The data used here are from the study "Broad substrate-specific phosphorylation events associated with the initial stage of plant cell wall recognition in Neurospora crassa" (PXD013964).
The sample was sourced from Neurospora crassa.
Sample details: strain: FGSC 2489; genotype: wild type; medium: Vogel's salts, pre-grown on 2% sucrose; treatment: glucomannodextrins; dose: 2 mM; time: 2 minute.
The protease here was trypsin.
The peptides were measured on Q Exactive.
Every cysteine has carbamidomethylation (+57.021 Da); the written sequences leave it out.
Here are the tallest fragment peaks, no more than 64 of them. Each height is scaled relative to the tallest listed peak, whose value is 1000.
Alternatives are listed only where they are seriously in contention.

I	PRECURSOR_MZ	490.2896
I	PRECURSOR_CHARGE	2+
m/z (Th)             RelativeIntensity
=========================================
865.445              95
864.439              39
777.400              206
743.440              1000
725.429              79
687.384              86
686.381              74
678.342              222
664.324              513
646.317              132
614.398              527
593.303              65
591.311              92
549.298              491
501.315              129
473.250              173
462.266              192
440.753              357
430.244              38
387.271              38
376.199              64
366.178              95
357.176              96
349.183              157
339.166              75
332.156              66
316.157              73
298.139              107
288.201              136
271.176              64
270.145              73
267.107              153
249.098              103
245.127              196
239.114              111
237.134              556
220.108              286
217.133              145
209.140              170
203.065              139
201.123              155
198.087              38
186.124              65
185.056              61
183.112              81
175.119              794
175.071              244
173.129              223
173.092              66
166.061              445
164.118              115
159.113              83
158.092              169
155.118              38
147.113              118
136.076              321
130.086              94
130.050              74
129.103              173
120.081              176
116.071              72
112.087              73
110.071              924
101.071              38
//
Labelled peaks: 175.119 [y1+ +R]; 288.201 [y2+ +I]; 387.271 [y3+ +V]; 501.315 [y4+ +N]; 614.398 [y5+ +L]; 743.440 [y6+ +E]; 440.753 [y7++ +H]; 237.134 [b2+ +VH]; 366.178 [b3+ +E]; 593.303 [b5+ +LN]; 158.092 [y1-NH3+]; 271.176 [y2-NH3+]; 725.429 [y6-H2O+]; 209.140 [a2+]; 239.114 [internal HE-CO]; 249.098 [internal HE-H2O]; 267.107 [internal HE]; 339.166 [internal ELN-H2O]; 357.176 [internal ELN]; 110.071 [imm. H]; 112.087 [imm. R-NH3]
Ranking: {"VHELNVIR": "secure"}
Formula: C43H74N14O12
Theoretical neutral mass: 978.5611 Da
Intensity explained: 47%
Bond coverage: 7 of 7
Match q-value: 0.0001
From protein: Acetyl-CoA carboxylase (NCU08535, Q7SBL5)
Position in protein: 914-921
Protein's organism: Neurospora crassa
Observed mass: 978.565 Da
Order not shown by the fragments: none